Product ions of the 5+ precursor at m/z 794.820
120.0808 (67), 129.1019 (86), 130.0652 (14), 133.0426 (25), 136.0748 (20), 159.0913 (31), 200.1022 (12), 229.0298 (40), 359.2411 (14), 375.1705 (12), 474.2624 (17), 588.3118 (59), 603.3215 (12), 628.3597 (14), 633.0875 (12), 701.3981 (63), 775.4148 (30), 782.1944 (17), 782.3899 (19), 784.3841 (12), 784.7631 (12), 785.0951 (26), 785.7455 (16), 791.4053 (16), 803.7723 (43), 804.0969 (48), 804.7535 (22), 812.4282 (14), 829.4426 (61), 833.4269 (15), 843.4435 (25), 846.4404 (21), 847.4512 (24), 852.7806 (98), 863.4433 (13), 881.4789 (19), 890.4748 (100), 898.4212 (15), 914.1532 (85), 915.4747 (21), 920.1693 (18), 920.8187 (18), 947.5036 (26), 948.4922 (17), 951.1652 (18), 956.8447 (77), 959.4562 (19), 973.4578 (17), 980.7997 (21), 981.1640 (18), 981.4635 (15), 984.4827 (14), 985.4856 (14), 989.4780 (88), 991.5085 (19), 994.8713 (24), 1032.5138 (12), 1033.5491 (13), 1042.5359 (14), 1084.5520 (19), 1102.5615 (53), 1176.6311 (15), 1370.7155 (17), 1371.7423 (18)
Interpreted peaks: y3 +RLA at 359.2411 | y4 +D at 474.2624 | y5 +N at 588.3118 | y6 +L at 701.3981 | y7 +Q at 829.4426 | y8 +C[+57.0215] at 989.4780 | y9 +L at 1102.5615 | b3 +KMD at 375.1705 | b21²⁺ at 1176.6311 | b21³⁺ at 784.7631 | b22³⁺ +G at 803.7723 | b23³⁺ +F at 852.7806 | b24³⁺ +L at 890.4748 | b25²⁺ +A at 1370.7155 | b25³⁺ at 914.1532 | b26³⁺ +Q at 956.8447 | y7-NH3 at 812.4282 | y9-H2O at 1084.5520 | precursor-NH3⁵⁺ at 791.4053 | int(AQ) at 200.1022 | imm(F) at 120.0808 | imm(C(cam)) at 133.0426 | b21³⁺ 13C at 785.0951
Interpretation: KMDVKSALSIVRQNREIGPNDGFLAQLC[+57.0215]QLNDRLA, 0.90
Molecular formula: C169H285N53O53S2
Monoisotopic mass: 3969.0677 Da
Explained intensity: 54%
Measured neutral mass: 3969.064 Da

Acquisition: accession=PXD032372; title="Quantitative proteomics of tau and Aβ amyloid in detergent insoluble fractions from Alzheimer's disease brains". organism=Homo sapiens. Sample conditions: material: frontal cortex; clinical group: Alzheimer's disease. Peptides were produced with Lys-N as the protease. Instrument: Orbitrap Eclipse, HCD.